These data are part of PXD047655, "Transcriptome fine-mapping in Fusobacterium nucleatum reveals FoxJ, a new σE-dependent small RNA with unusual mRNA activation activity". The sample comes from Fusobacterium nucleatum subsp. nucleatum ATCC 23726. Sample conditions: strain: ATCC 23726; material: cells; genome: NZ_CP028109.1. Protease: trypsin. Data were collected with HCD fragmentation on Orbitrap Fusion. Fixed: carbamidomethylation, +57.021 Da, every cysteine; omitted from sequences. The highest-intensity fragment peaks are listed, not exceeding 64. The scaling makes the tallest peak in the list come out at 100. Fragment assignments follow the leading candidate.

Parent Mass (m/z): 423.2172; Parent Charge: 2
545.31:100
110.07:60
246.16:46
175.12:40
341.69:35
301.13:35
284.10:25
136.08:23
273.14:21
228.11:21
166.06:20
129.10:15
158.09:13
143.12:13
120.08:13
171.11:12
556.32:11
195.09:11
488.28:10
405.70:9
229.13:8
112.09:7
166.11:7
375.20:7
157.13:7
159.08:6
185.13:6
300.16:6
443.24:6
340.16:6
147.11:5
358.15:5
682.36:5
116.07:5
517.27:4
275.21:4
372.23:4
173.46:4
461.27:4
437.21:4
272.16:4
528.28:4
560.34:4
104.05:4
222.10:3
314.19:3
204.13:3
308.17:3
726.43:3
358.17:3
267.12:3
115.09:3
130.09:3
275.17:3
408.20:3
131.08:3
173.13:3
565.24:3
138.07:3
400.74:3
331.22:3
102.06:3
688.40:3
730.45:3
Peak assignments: 175.12 y1, 246.16 y2, 375.20 y3, 488.28 y4, 545.31 y5, 682.36 y6, 341.69 y6++, 301.13 b2, 358.15 b3, 158.09 y1-NH3, 229.13 y2-NH3, 358.17 y3-NH3, 528.28 y5-NH3, 273.14 a2, 143.12 GI-CO internal, 171.11 GI internal, 195.09 HG internal, 300.16 GIE internal, 308.17 HGI internal, 437.21 HGIE internal, 102.06 E immonium, 110.07 H immonium, 112.09 R-NH3 immonium, 136.08 Y immonium
Potential peptides:
  YHGIEAR 99%
Molecular formula: C37H56N12O11
Monoisotopic mass: 844.4192 Da
Precursor error: +0.8 ppm
Intensity explained: 66%
Cleavages seen: 6 of 6
Protein match: Peptidase, S9A/B/C family, catalytic domain protein (dap2, D5RCG9)
Order taken from the database: none